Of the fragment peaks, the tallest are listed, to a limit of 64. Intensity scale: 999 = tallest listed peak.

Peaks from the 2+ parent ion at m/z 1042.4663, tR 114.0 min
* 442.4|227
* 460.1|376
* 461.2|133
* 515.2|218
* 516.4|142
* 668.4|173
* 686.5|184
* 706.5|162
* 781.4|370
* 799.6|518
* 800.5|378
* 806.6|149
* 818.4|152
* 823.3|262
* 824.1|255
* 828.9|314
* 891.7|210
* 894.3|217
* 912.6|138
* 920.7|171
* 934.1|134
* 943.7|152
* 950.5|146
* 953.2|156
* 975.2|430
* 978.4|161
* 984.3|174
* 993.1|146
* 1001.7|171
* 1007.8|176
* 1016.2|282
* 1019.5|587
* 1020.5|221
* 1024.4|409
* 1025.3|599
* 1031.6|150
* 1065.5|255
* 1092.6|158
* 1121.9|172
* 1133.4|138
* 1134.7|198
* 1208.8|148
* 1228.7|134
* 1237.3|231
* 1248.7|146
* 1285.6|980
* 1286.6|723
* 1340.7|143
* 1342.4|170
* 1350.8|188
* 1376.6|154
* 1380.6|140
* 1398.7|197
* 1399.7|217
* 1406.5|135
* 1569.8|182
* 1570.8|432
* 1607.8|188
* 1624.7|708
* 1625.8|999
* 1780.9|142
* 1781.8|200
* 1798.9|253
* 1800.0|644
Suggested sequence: GVATMPEIGYDNTGYGGDPAV, high
Chemical formula: C90H134N22O33S | Calculated mass: 2082.9204 Da | Precursor error: -1.1 ppm | Explained intensity: 42% | Observed mass: 2082.918 Da | Peptide ends: one end was not made by the enzyme | Order not shown by the fragments: G1-M5, P6-E7, G9-Y10, T13-G14, G16-D18, P19-V21
Peak labels: 1285.6 y13, 1286.6 y13 M+1, 1624.7 y16, 1019.5 b10, 799.6 b8, 460.1 b5, 781.4 b8-H2O, 1065.5 y11, 1798.9 b18, 442.4 b5-H2O, 1020.5 b10 M+1, 515.2 y6, 1781.8 b18-NH3, 1398.7 y14, 686.5 b7, 1569.8 b15, 668.4 b7-H2O, 818.4 y9-H2O, 1248.7 b12, 950.5 y10, 1380.6 y14-H2O, 1406.5 b14, 461.2 b5 M+1

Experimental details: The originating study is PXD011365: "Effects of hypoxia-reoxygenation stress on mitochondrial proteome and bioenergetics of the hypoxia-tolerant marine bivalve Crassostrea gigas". Species: Magallana gigas. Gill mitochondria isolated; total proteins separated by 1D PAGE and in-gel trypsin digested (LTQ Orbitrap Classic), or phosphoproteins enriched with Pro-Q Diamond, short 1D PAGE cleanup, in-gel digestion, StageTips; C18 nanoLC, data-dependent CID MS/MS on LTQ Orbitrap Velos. The enzyme used for digestion was trypsin. Ion dissociation was performed by CID. Fragments were measured at unit resolution, so match them within 0.5 m/z.